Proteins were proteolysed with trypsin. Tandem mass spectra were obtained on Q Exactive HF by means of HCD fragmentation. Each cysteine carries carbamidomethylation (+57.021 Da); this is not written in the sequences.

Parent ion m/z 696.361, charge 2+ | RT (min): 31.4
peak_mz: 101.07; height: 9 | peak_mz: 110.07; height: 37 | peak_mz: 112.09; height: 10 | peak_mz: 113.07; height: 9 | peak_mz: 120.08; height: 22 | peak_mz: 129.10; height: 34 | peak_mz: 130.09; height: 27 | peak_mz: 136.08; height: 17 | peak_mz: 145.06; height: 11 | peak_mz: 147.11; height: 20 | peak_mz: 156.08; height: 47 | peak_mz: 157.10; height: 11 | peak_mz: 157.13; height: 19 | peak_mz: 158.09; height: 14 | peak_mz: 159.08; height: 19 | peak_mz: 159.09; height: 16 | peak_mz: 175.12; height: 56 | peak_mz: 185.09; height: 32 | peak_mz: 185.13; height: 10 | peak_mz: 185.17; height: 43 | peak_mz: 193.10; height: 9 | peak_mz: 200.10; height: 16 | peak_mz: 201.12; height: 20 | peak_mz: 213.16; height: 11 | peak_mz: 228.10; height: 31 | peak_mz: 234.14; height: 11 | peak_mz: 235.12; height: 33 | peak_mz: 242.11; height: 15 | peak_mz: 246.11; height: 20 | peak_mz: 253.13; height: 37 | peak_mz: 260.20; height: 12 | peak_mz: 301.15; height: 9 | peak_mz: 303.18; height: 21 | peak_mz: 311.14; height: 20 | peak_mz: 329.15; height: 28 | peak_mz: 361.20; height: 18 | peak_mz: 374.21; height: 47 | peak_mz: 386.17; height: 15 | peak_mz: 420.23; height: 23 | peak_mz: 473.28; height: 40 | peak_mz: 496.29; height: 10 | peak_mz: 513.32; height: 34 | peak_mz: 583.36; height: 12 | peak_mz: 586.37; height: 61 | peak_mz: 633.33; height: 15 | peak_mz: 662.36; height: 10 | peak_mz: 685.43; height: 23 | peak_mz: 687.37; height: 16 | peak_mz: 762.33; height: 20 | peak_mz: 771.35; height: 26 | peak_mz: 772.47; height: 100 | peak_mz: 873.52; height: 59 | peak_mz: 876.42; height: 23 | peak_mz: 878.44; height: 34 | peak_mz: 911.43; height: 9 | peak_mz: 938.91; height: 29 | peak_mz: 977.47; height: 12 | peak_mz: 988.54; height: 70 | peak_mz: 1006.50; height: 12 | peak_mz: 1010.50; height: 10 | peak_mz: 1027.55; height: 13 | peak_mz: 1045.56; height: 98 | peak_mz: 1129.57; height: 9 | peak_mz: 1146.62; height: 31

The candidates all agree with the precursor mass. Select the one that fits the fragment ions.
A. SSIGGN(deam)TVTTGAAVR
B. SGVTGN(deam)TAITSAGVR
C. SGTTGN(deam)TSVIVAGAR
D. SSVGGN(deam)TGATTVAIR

Option C: SGTTGN(deam)TSVIVAGAR.

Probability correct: 99%
Fragment ions:
ion	m/z
y1+	175.12
y3+	303.18
y4+	374.21
y5+	473.28
y6+	586.37
y7+	685.43
y8+	772.47
y9+	873.52
y10+	988.54
y11+	1045.56
y12+	1146.62
b2+	145.06
b3+	246.11
y1-NH3+	158.09
y11-H2O+	1027.55
y12-NH3+	1129.57
b3-H2O+	228.10
b4-H2O+	329.15
b5-H2O+	386.17
internal GT	159.08
internal VI-CO	185.17
internal AGA	200.10
internal VI	213.16
imm R-NH3	112.09